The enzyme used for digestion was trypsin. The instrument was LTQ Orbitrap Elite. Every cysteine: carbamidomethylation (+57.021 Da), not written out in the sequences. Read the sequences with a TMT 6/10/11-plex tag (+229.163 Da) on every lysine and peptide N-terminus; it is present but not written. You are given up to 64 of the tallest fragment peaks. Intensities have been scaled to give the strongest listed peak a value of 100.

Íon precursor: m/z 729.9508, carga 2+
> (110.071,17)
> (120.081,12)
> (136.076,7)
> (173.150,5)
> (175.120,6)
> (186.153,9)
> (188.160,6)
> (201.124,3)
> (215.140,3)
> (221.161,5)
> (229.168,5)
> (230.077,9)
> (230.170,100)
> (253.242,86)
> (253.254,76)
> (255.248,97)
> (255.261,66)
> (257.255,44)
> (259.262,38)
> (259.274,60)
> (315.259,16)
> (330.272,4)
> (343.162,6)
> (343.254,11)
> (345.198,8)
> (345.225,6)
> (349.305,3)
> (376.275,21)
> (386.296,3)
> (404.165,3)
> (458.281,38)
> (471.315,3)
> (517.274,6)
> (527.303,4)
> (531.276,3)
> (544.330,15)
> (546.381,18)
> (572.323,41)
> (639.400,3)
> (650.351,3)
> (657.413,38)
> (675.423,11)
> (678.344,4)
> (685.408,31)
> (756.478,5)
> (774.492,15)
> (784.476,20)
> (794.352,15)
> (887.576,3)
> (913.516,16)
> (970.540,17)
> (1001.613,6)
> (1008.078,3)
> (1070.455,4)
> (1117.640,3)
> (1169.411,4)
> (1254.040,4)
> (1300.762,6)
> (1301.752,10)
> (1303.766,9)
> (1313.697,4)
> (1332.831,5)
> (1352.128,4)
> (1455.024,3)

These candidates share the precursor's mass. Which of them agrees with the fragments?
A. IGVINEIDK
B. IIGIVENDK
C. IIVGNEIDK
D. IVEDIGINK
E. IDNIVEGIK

Choice E, IDNIVEGIK. Matched b and y ions stand at 2 for A, 2 for B, 2 for C, 2 for D and 13 for E.

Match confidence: 0.99
What each peak is:
230.170  intact tag
315.259  a1
343.162  DNI internal
343.254  b1
376.275  y1
458.281  b2
544.330  a3
546.381  y3
572.323  b3
657.413  y4-18
675.423  y4
685.408  b4
756.478  y5-18
774.492  y5
784.476  b5
887.576  y6
913.516  b6
970.540  b7
1001.613  y7